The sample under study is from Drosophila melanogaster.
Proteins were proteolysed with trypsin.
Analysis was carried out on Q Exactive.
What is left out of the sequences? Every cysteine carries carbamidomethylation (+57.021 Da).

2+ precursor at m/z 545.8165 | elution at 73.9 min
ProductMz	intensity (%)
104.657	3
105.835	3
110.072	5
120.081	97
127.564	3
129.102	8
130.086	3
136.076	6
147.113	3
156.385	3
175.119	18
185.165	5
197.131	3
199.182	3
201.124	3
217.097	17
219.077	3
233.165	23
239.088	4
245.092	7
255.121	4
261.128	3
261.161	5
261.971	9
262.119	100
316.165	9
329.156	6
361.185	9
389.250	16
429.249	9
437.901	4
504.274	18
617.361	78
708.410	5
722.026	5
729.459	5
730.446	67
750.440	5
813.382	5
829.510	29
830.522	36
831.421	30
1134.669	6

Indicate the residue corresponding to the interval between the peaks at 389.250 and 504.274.
The spacing comes out at 115.024. That corresponds to asparagine (N) with deamidation, residue mass 115.027.

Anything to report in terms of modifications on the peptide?
Yes, record deamidation on N6.

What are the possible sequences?
FNVLLN(deam)TIR - 0.99

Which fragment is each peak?
175.12: y1 | 389.25: y3 | 504.27: y4 | 617.36: y5 | 730.45: y6 | 829.51: y7 | 262.12: b2 | 361.19: b3 | 245.09: b2-17 | 120.08: immonium F

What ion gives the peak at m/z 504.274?
The identity of the m/z 504.274 peak is y4: the last 4 residues (NTIR), charge 1+.